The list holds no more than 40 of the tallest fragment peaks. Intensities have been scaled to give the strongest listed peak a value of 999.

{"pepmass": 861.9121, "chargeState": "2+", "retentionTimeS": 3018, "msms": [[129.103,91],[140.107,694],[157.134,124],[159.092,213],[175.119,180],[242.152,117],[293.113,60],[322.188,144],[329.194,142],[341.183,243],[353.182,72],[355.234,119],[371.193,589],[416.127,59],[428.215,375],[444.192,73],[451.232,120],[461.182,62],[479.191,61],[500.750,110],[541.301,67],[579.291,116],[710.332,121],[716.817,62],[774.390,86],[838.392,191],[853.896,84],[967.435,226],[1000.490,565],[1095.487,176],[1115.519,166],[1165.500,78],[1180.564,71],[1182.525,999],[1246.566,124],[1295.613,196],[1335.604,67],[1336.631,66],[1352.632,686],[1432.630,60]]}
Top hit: DAK(prop)GISQEQMQEFR (fairly high)
Molecular formula: C72H115N21O26S | Intensity explained: 59% | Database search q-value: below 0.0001 | Source protein: Alpha-actinin-4 (ACTN4, O43707) | Protein positions: 758-771 | Order taken from the database: D1-K3
Peak assignments: y1 at 175.119; internal-K(prop)G at 242.152; y2 at 322.188; b3-18 at 353.182; internal-K(prop)GI at 355.234; b3 at 371.193; b4 at 428.215; y3 at 451.232; b5 at 541.301; y4 at 579.291; y5 at 710.332; y6 at 838.392; y7 at 967.435; y8 at 1095.487; y9-17 at 1165.500; y9 at 1182.525; y10 at 1295.613; y11-17 at 1335.604; y11 at 1352.632

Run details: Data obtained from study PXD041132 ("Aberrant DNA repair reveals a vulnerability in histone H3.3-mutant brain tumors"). The sample was obtained from Homo sapiens. Total extracts run on SDS-PAGE; histone and SNAP-H3.3 bands excised, propionylated, trypsin digested, C8 StageTip cleaned; C18 nanoLC 50-min gradient, Q Exactive HF DDA top10. Recorded for this sample: strain: U2OS; material: cells (histone gel bands from total extract). Proteolytic enzyme: trypsin. Tandem mass spectra were obtained on Q Exactive HF by means of HCD fragmentation.